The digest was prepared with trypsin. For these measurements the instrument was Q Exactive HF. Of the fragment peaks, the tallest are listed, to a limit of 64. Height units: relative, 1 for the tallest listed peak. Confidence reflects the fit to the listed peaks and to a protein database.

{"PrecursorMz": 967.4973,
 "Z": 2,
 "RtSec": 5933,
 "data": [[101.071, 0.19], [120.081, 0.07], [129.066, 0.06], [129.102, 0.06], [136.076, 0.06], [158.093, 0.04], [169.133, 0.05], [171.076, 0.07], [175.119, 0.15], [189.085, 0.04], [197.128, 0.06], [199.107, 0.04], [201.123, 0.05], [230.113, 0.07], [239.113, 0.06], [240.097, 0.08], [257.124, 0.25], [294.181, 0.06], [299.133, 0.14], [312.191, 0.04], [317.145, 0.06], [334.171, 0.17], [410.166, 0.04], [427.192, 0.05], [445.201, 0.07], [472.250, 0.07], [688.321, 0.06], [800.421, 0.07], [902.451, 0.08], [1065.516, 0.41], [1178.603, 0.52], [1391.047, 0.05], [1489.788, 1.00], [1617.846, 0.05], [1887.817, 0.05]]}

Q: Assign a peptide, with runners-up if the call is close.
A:
  STQQPTIIYTLTDEAPR (99%)

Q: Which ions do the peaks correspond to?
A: y1 175.119, y4 472.250, y6 688.321, y8 902.451, y9 1065.516, y10 1178.603, y13 1489.788, y14 1617.846, b2 189.085, b3 317.145, b4 445.201, y1-NH3 158.093, y14-H2O++ 800.421, b2-H2O 171.076, b3-H2O 299.133, b4-H2O 427.192, internal PT 199.107, internal TQ 230.113, internal QQ 257.124, internal PTI-H2O 294.181, internal PTI 312.191, immonium Q 101.071, immonium Y 136.076

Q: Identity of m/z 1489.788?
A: m/z 1489.788 is assigned as y13, that is, the last 13 residues (PTIIYTLTDEAPR), charge 1+.

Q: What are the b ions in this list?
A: b2, b3 and b4.